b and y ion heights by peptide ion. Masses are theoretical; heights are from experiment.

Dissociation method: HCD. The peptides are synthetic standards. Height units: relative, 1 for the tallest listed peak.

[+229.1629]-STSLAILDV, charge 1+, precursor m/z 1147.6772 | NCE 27
317.202  0.05 <b1>
418.250  0.08 <b2>
505.282  0.13 <b3>
618.366  0.31 <b4>
689.403  0.74 <b5>
802.487  1.00 <b6>
915.571  0.65 <b7>
1030.598  0.70 <b8>

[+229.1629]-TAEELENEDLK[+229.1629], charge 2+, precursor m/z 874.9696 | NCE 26
331.218  0.19 <b1>
376.276  0.29 <y1>
402.255  0.14 <b2>
489.360  1.00 <y2>
531.298  0.25 <b3>
604.387  0.19 <y3>
660.340  0.27 <b4>
733.429  0.08 <y4>
773.424  0.19 <b5>
847.472  0.26 <y5>
902.467  0.27 <b6>
976.515  0.16 <y6>
1016.510  0.08 <b7>
1089.599  0.17 <y7>
1145.552  0.13 <b8>
1218.641  0.15 <y8>
1260.579  0.69 <b9>
1347.684  0.10 <y9>
1373.663  0.13 <b10>
1418.721  0.14 <y10>

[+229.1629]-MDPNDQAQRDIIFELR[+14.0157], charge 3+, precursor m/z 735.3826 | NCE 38
189.135  0.41 <y1>
302.219  0.72 <y2>
361.211  0.12 <b1>
431.261  0.03 <y3>
476.238  1.00 <b2>
538.317  0.02 <y8++>
573.290  0.03 <b3>
578.330  0.10 <y4>
637.864  0.02 <y10++>
643.311  0.02 <b9++>
687.333  0.05 <b4>
691.414  0.09 <y5>
700.825  0.13 <b10++>
701.894  0.30 <y11++>
757.367  0.10 <b11++>
759.407  0.02 <y12++>
802.360  0.29 <b5>
804.498  0.09 <y6>
813.909  0.10 <b12++>
864.955  0.48 <y14++>
887.443  0.07 <b13++>
919.525  0.08 <y7>
922.469  0.02 <y15++>
951.964  0.13 <b14++>
1001.456  0.03 <b7>

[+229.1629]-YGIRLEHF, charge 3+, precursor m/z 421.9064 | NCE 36
166.086  0.34 <y1>
303.145  0.10 <y2>
360.224  0.60 <b4++>
393.234  0.12 <b1>
416.766  0.16 <b5++>
432.188  0.02 <y3>
450.255  0.36 <b2>
481.287  1.00 <b6++>
549.817  0.08 <b7++>
563.339  0.20 <b3>
832.524  0.03 <b5>
871.478  0.07 <y7>
961.567  0.08 <b6>

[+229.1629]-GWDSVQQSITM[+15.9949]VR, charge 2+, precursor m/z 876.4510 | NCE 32
175.119  0.30 <y1>
287.192  0.20 <b1>
473.271  0.10 <b2>
588.298  1.00 <b3>
675.330  0.20 <b4>
774.398  0.30 <b5>
902.457  0.20 <b6>
1030.516  0.10 <b7>
1117.548  0.10 <b8>
1164.604  0.20 <y10>

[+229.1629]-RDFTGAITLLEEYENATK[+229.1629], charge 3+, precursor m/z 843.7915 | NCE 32
251.153  0.03 <b2++>
376.276  0.32 <y1>
439.240  0.05 <b6++>
477.323  0.45 <y2>
495.782  0.19 <b7++>
501.298  0.04 <b2>
546.306  0.46 <b8++>
548.361  0.32 <y3>
602.848  0.69 <b9++>
659.390  0.51 <b10++>
662.403  0.47 <y4>
723.911  0.80 <b11++>
788.433  1.00 <b12++>
791.446  0.41 <y5>
869.964  0.30 <b13++>
934.486  0.47 <b14++>
954.509  0.29 <y6>
990.557  0.08 <b7>
991.507  0.18 <b15++>
1027.026  0.09 <b16++>
1077.549  0.04 <b17++>
1083.552  0.18 <y7>
1091.605  0.07 <b8>
1204.689  0.07 <b9>
1212.595  0.17 <y8>
1317.773  0.05 <b10>
1325.679  0.08 <y9>

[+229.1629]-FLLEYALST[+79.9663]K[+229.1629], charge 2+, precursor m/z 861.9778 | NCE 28
376.276  1.00 <y1>
377.239  0.25 <b1>
490.323  0.33 <b2>
557.290  0.03 <y2>
603.407  0.33 <b3>
644.322  0.09 <y3>
732.449  0.44 <b4>
757.406  0.07 <y4>
828.443  0.12 <y5>
895.513  0.27 <b5>
966.550  0.31 <b6>
991.506  0.14 <y6>
1079.634  0.34 <b7>
1120.549  0.08 <y7>
1166.666  0.15 <b8>
1233.633  0.06 <y8>
1346.717  0.06 <y9>
1347.680  0.03 <b9>

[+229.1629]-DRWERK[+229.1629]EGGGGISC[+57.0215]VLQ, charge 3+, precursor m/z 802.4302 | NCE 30
147.076  1.00 <y1>
260.160  0.53 <y2>
345.197  0.21 <b1>
501.298  0.03 <b2>
729.915  0.14 <b7++>
786.936  0.05 <b9++>
795.435  0.03 <y13++>
816.420  0.07 <b4>
843.957  0.03 <b11++>
900.500  0.07 <b12++>
944.016  0.09 <b13++>
952.996  0.03 <y15++>
1024.031  0.16 <b14++>
1031.047  0.03 <y16++>
1073.565  0.41 <b15++>
1130.107  0.28 <b16++>

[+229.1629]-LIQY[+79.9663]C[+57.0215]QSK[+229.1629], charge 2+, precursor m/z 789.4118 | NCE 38
343.254  1.00 <b1>
376.276  0.46 <y1>
456.338  0.55 <b2>
463.308  0.30 <y2>
584.397  0.34 <b3>
591.366  0.14 <y3>
751.397  0.27 <y4>
827.427  0.12 <b4>
987.457  0.06 <b5>
994.427  0.15 <y5>
1115.516  0.07 <b6>
1122.485  0.07 <y6>
1202.548  0.04 <b7>
1235.569  0.21 <y7>

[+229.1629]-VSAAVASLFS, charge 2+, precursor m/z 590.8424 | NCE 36
106.050  0.01 <y1>
253.118  0.36 <y2>
416.271  0.04 <b2>
453.234  0.27 <y4>
487.308  0.11 <b3>
558.345  1.00 <b4>
657.413  0.71 <b5>
728.450  0.38 <b6>
815.482  0.81 <b7>
928.567  0.13 <b8>